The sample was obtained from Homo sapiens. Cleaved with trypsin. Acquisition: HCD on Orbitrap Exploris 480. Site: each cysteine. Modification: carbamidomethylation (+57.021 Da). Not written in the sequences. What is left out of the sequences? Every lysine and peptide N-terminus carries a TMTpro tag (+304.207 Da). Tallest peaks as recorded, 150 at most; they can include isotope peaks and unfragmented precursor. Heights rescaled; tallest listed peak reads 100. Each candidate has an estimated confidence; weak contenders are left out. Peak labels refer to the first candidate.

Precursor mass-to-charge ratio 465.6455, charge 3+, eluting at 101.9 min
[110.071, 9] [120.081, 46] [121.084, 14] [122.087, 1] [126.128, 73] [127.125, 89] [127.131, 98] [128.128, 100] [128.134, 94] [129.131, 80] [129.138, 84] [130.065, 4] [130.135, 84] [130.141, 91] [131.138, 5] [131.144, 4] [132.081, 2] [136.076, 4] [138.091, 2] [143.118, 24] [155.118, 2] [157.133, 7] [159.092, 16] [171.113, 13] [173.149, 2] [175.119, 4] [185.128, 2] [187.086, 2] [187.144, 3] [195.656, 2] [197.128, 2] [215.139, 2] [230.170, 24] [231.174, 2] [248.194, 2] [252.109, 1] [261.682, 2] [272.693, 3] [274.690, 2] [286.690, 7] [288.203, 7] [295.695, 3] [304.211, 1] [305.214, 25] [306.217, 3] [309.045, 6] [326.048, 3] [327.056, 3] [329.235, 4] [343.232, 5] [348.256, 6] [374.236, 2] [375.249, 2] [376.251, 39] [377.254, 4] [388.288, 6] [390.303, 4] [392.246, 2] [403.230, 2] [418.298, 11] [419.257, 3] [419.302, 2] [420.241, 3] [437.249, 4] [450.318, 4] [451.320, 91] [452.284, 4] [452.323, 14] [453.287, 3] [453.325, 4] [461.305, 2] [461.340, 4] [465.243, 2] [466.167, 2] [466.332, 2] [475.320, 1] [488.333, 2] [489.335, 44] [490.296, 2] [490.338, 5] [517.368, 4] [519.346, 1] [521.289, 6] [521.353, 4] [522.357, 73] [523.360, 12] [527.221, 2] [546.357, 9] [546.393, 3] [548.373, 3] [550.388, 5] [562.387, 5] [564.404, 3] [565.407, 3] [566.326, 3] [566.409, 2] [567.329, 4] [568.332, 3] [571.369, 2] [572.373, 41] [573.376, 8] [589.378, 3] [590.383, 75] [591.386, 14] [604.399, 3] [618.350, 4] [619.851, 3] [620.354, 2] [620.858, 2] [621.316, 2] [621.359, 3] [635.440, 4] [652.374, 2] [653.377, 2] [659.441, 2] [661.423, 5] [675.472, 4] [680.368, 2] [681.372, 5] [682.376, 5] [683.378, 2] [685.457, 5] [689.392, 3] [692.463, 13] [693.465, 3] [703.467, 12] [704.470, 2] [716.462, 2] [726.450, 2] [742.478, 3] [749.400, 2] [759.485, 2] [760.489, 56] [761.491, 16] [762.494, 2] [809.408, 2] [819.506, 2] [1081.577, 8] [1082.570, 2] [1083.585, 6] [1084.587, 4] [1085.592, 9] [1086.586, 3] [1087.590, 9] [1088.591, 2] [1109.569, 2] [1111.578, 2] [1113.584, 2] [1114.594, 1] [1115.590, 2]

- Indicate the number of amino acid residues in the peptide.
  8 residues long.

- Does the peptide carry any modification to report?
  No, there is none to report.

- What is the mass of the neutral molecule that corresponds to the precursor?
  Mass (neutral) 1393.915 Da, computed as (m/z − 1.00728) × 3.

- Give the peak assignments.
  m/z 451.320: y1+
m/z 522.357: y2+
m/z 261.682: y2++
m/z 635.440: y3+
m/z 692.463: y4+
m/z 376.251: b1+
m/z 489.335: b2+
m/z 590.383: b3+
m/z 703.467: b4+
m/z 760.489: b5+
m/z 572.373: b3-H2O+
m/z 685.457: b4-H2O+
m/z 742.478: b5-H2O+
m/z 348.256: a1+
m/z 461.340: a2+
m/z 562.387: a3+
m/z 675.472: a4+
m/z 143.118: internal-LG-CO
m/z 157.133: internal-LA-CO
m/z 171.113: internal-LG
m/z 185.128: internal-LA
m/z 187.144: internal-LT-CO
m/z 197.128: internal-LT-H2O
m/z 215.139: internal-LT
m/z 305.214: cleaved tag
m/z 126.128: reporter ion
m/z 127.125: reporter ion
m/z 127.131: reporter ion
m/z 128.128: reporter ion
m/z 128.134: reporter ion
m/z 129.131: reporter ion
m/z 129.138: reporter ion
m/z 130.135: reporter ion
m/z 130.141: reporter ion
m/z 131.138: reporter ion
m/z 131.144: reporter ion
m/z 306.217: cleaved tag isotope
m/z 377.254: b1+ isotope
m/z 452.323: y1+ isotope
m/z 453.325: y1+ 2nd isotope
m/z 490.338: b2+ isotope
m/z 523.360: y2+ isotope
m/z 573.376: b3-H2O+ isotope
m/z 591.386: b3+ isotope
m/z 693.465: y4+ isotope
m/z 704.470: b4+ isotope
m/z 761.491: b5+ isotope
m/z 762.494: b5+ 2nd isotope

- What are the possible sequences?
    ALTLGLAK (0.99)

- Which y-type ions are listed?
  y1, y2, y3 and y4.